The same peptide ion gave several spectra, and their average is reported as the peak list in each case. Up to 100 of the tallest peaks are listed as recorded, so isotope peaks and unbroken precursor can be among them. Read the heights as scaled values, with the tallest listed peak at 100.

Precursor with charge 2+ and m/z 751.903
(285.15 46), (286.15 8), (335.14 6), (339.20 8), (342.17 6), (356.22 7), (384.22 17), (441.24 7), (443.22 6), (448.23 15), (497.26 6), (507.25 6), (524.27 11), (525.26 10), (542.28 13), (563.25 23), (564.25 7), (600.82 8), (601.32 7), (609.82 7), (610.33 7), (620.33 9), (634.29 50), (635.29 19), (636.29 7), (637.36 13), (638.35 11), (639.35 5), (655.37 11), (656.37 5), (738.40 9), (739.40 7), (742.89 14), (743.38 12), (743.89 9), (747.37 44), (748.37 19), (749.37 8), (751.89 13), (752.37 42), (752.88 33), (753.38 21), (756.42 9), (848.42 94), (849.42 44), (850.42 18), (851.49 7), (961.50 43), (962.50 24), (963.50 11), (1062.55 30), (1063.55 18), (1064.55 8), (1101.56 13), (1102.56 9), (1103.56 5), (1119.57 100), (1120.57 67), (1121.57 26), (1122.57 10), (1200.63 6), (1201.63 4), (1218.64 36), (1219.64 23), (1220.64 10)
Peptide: ANVVGTLTLADIC[Carbamidomethyl]R, 0.99
Modified residues: carbamidomethylation on C13 | Molecular formula: C63H111N19O21S | Theoretical neutral mass: 1501.7923 Da | Residues whose order the peaks leave open: A1-V3, C13-R14
Peak identities:
y2 335.14
y3 448.23
y4 563.25
y5 634.29
y6 747.37
y7 848.42
y8 961.50
y9 1062.55
y10 1119.57
y11 1218.64
y11²⁺ 609.82
b3 285.15
b4 384.22
b5 441.24
b6 542.28
b7 655.37
b8 756.42
y10-H2O 1101.56
y11-H2O 1200.63
y11-H2O²⁺ 600.82
b6-H2O 524.27
b6-NH3 525.26
b7-H2O 637.36
b7-NH3 638.35
b8-H2O 738.40
b9-H2O 851.49
a4 356.22
precursor-H2O²⁺ 742.89
precursor²⁺ 751.89
b3 isotope 286.15
y4 isotope 564.25
y11-H2O²⁺ isotope 601.32
y11²⁺ isotope 610.33
y5 isotope 635.29
y5 2nd isotope 636.29
b7-NH3 isotope 639.35
b7 isotope 656.37
b8-H2O isotope 739.40
precursor-H2O²⁺ isotope 743.38
precursor-H2O²⁺ 2nd isotope 743.89
y6 isotope 748.37
y6 2nd isotope 749.37
y7 isotope 849.42
y7 2nd isotope 850.42
y8 isotope 962.50
y8 2nd isotope 963.50
y9 isotope 1063.55
y9 2nd isotope 1064.55
y10-H2O isotope 1102.56
y10-H2O 2nd isotope 1103.56
y10 isotope 1120.57
y10 2nd isotope 1121.57
y10 3rd isotope 1122.57
y11-H2O isotope 1201.63
y11 isotope 1219.64
y11 2nd isotope 1220.64

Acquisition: The sample was sourced from Zea mays. Fragmented using CID.